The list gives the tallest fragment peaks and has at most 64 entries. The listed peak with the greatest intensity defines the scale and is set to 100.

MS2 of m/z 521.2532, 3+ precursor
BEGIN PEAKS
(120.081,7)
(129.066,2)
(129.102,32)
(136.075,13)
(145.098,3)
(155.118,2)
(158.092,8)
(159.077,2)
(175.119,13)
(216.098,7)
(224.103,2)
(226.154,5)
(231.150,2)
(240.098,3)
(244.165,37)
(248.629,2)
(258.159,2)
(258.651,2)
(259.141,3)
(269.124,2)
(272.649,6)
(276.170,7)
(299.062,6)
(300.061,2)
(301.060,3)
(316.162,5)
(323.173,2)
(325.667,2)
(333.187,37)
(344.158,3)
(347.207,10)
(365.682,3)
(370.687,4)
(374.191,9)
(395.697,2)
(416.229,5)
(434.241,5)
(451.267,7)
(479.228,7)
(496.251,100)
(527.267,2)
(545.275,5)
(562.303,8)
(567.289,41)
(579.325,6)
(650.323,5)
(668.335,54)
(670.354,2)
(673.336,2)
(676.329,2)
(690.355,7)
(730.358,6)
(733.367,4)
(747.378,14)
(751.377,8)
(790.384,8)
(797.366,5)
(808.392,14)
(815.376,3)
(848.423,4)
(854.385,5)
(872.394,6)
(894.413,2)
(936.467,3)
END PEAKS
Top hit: KFASQQGM[Oxidation]TAYGTR, almost certain, 99%
Modifications: oxidation on M8 | Mass error: +1.5 ppm | Matched intensity: 74% | Bonds covered: 11 of 13 | Protein match: Calponin-1 (CNN1, P51911) | Taxon: Homo sapiens | Precursor neutral mass: 1560.738 Da
Peak annotations: 175.119 is y1, 333.187 is y3, 496.251 is y4, 248.629 is y4++, 567.289 is y5, 668.335 is y6, 815.376 is y7, 872.394 is y8, 276.170 is b2, 347.207 is b3, 434.241 is b4, 562.303 is b5, 690.355 is b6, 747.378 is b7, 374.191 is b7++, 894.413 is b8, 158.092 is y1-NH3, 316.162 is y3-NH3, 479.228 is y4-NH3, 650.323 is y6-H2O, 325.667 is y6-H2O++, 751.377 is y7-CH4SO, 797.366 is y7-H2O, 808.392 is y8-CH4SO, 854.385 is y8-H2O, 258.159 is b2-H2O, 259.141 is b2-NH3, 416.229 is b4-H2O, 545.275 is b5-NH3, 272.649 is b5-H2O++, 673.336 is b6-NH3, 730.358 is b7-NH3, 365.682 is b7-NH3++, 159.077 is int. AS, 216.098 is int. SQ, 344.158 is int. SQQ, 120.081 is immonium F, 136.075 is immonium Y

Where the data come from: Source organism: Homo sapiens. Dissociation method: HCD.